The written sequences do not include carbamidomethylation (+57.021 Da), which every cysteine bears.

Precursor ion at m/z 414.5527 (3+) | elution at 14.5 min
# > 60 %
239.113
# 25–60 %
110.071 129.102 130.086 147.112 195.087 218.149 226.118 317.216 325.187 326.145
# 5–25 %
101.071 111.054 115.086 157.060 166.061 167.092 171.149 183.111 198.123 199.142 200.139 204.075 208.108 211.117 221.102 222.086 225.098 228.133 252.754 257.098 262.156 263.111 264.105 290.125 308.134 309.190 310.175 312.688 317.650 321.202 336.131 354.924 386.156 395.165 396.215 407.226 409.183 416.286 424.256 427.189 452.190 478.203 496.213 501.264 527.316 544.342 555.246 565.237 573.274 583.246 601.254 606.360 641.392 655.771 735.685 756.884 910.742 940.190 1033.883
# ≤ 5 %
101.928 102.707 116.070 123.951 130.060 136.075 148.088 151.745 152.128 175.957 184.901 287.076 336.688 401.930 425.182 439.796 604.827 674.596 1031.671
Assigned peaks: y1 = 147.112; y2 = 218.149; y3 = 317.216; y4 = 416.286; y5 = 544.342; y6 = 641.392; y6 2+ = 321.202; b2 = 239.113; b3 = 326.145; b4 = 427.189; b6 = 601.254; y1-H2O = 129.102; y1-NH3 = 130.086; y2-H2O = 200.139; y5-NH3 = 527.316; y6-NH3 2+ = 312.688; b2-H2O = 221.102; b2-H2O 2+ = 111.054; b3-H2O = 308.134; b4-H2O = 409.183; b5-H2O = 496.213; b6-H2O = 583.246; a2 = 211.117; internal VV-CO = 171.149; internal PQ-CO = 198.123; internal VV = 199.142; internal HS = 225.098; internal PQ = 226.118; internal QV = 228.133; internal PQV = 325.187; internal PQVV = 424.256; immonium Q = 101.071; immonium H = 110.071
Hits:
#1 THSTSSPQVVAK 0.99
Chemical formula: C52H88N16O19 | Calculated mass: 1240.6412 Da | Measured neutral mass: 1240.636 Da | Residues the ladder does not order: T1-H2

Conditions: Conditions of this sample: run type: standard. Fragmentation technique: HCD. Source: synthetic peptides.